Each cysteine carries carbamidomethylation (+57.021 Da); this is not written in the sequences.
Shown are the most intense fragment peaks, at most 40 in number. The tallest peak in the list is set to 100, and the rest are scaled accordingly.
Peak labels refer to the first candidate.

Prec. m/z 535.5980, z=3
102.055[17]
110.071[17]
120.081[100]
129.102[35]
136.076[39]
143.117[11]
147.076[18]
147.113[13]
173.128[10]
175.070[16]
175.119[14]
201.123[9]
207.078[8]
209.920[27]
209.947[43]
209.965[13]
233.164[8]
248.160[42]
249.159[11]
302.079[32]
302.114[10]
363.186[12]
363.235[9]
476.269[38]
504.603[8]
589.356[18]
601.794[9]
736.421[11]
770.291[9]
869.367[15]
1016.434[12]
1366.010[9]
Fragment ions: 147.113 is y1 | 248.160 is y2 | 363.186 is y3 | 476.269 is y4 | 589.356 is y5 | 736.421 is y6 | 175.070 is b2 | 770.291 is b7 | 869.367 is b8 | 1016.434 is b9 | 129.102 is y1-H2O | 147.076 is a2 | 173.128 is internal SL-CO | 201.123 is internal SL | 110.071 is H immonium | 120.081 is F immonium
Match: SSLN(deam)HDDVFILDTK (prob. 0.95)
Mods: deamidation on N4
Theoretical neutral mass: 1603.7730 Da
Intensity explained: 58%
Observed mass: 1603.772 Da
Order not shown by the fragments: L3-D7

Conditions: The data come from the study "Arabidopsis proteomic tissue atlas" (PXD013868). Material from Arabidopsis thaliana was analysed. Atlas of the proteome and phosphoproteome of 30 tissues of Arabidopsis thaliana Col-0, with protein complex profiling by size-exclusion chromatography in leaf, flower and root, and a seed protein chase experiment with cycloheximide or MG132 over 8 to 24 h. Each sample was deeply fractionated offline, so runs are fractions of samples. The sample: strain: Columbia-0; genotype: wild type. Digest: trypsin. Instrument = Q Exactive HF; fragmentation = HCD.